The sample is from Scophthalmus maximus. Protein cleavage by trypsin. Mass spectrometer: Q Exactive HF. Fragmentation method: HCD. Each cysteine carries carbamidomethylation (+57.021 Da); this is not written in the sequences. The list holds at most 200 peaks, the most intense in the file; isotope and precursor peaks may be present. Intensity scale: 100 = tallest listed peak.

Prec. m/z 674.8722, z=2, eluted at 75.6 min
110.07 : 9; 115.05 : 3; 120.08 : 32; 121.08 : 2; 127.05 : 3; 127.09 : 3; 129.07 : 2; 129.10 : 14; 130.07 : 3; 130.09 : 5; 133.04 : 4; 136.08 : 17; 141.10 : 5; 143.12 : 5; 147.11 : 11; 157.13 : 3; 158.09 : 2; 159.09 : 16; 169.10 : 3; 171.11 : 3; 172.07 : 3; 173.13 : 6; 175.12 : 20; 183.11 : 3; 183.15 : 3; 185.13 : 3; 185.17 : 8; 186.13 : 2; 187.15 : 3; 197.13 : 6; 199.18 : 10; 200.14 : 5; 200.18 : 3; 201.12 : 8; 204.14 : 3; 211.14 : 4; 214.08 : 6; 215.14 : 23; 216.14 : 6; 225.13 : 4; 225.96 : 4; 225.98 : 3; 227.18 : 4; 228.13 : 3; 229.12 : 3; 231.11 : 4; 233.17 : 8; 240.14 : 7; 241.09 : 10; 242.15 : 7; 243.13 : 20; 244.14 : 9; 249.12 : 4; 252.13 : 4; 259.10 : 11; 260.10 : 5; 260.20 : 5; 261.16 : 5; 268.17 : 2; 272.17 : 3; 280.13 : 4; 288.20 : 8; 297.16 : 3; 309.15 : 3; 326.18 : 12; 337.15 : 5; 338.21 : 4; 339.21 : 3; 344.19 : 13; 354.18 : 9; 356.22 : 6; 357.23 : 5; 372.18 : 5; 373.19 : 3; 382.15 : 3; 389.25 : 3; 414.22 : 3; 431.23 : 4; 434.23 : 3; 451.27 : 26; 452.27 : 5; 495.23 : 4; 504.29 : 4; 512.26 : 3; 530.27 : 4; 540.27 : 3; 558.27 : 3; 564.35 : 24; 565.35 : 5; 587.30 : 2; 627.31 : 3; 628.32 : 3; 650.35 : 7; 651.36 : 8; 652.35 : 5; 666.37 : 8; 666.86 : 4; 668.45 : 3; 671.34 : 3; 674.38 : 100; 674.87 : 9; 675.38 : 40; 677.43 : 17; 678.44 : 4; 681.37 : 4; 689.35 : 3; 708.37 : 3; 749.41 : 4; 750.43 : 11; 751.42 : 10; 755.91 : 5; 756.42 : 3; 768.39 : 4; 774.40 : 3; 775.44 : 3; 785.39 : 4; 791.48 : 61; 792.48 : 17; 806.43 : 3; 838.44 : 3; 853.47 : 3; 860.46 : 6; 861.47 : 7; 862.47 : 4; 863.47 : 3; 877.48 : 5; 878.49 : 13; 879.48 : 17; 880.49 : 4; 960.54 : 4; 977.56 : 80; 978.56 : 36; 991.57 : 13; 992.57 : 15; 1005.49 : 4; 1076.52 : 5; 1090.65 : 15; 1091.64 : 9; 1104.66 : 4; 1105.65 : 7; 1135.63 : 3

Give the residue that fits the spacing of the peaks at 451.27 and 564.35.
The gap amounts to 113.08; the matching residue is leucine or isoleucine (L/I) at residue mass 113.08.

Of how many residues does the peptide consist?
12 residues.

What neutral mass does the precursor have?
Evaluating 2 × (m/z − 1.00728) gives 1347.730 Da.

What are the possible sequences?
GGGSLWNLIYLR
Probability correct: 0.99

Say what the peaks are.
115.05 [b2]; 136.08 [Imm-Y]; 158.09 [y1-NH3]; 159.09 [Imm-W]; 172.07 [b3]; 173.13 [SL-CO internal]; 175.12 [y1]; 183.11 [SL-H2O internal]; 199.18 [LI-CO internal]; 200.14 [NL-CO internal]; 200.18 [LI-CO internal M+1]; 201.12 [SL internal]; 227.18 [LI internal]; 228.13 [NL internal]; 231.11 [a4]; 241.09 [b4-H2O]; 259.10 [b4]; 260.10 [b4 M+1]; 288.20 [y2]; 344.19 [a5]; 354.18 [b5-H2O]; 372.18 [b5]; 414.22 [LWN internal]; 451.27 [y3]; 452.27 [y3 M+1]; 530.27 [a6]; 558.27 [b6]; 564.35 [y4]; 565.35 [y4 M+1]; 666.37 [precursor-NH3++]; 674.87 [precursor++]; 677.43 [y5]; 785.39 [b8]; 791.48 [y6]; 792.48 [y6 M+1]; 960.54 [y7-NH3]; 977.56 [y7]; 978.56 [y7 M+1]; 1090.65 [y8]; 1091.64 [y8 M+1]

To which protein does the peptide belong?
Putative complement C5 (SMAX5B_015239, A0A2U9BVQ3), residues 1923 to 1934; the same sequence is also encoded elsewhere (other genes: 1).